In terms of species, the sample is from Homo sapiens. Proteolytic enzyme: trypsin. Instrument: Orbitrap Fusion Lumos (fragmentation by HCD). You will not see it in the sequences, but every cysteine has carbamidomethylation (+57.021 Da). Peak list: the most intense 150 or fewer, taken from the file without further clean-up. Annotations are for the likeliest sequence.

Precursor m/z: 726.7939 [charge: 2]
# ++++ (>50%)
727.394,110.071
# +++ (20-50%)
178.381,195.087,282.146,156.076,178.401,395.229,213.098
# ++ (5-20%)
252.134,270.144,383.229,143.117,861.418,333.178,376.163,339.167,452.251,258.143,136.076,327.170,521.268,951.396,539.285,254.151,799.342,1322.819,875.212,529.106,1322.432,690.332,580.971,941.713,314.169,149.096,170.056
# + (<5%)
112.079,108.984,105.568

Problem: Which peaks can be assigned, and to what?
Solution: y1+ at 156.076, y2+ at 213.098, y3+ at 376.163, y8+ at 951.396, b2+ at 195.087, b8+ at 799.342, imm H at 110.071, imm Y at 136.076

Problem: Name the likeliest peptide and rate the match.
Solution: HGSYGPAEYDYGH
Estimated confidence: very high
Also possible: none

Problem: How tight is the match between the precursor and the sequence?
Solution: The error is -0.7 ppm, given a calculated m/z of 726.7944.

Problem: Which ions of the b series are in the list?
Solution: b2 and b8.

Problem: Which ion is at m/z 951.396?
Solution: The ion at m/z 951.396 is y8+, corresponding to the last 8 residues (PAEYDYGH), charge 1+.

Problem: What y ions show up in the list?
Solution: y1, y2, y3 and y8.